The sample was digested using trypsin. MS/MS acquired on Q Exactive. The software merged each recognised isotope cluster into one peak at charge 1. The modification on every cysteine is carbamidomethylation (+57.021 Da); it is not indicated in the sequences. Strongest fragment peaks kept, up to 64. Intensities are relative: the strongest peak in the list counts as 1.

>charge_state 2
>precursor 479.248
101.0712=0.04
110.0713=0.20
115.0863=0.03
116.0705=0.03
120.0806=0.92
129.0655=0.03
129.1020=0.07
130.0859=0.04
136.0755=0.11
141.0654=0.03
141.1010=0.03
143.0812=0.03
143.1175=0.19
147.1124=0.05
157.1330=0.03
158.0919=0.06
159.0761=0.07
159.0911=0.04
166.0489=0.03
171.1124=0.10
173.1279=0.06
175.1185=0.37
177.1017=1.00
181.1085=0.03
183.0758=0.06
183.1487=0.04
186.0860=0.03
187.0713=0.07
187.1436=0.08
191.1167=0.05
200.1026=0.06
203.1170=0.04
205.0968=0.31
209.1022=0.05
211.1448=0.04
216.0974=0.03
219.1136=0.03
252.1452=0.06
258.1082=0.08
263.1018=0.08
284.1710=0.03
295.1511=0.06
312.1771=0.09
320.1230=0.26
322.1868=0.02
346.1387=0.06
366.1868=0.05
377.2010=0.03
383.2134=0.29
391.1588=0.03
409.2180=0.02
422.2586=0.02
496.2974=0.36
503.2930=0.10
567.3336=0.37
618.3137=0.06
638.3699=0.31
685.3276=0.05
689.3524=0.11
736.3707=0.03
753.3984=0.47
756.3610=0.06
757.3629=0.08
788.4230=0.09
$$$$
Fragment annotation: 177.1017 (a2); 120.0806 (immonium F); 753.3984 (y7); 567.3336 (y5); 175.1185 (y1); 496.2974 (y4); 205.0968 (b2); 638.3699 (y6); 383.2134 (y3); 320.1230 (b3); 110.0713 (immonium H); 312.1771 (y2); 263.1018 (FD internal); 258.1082 (DAA internal); 159.0761 (DA-CO internal); 187.0713 (DA internal); 158.0919 (y1-NH3); 295.1511 (y2-NH3); 209.1022 (AH internal); 366.1868 (y3-NH3); 736.3707 (y7-NH3); 391.1588 (b4); 284.1710 (y5++); 377.2010 (y7++); 115.0863 (AA-CO internal); 181.1085 (AH-CO internal); 143.0812 (AA internal); 322.1868 (LAH internal)
Possible peptides:
1) GFDAALAHR: 0.99
Modifications: none | Formula: C42H64N14O12 | Backbone bonds with an ion: 7 of 8 | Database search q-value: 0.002 | Order taken from the database: G1-F2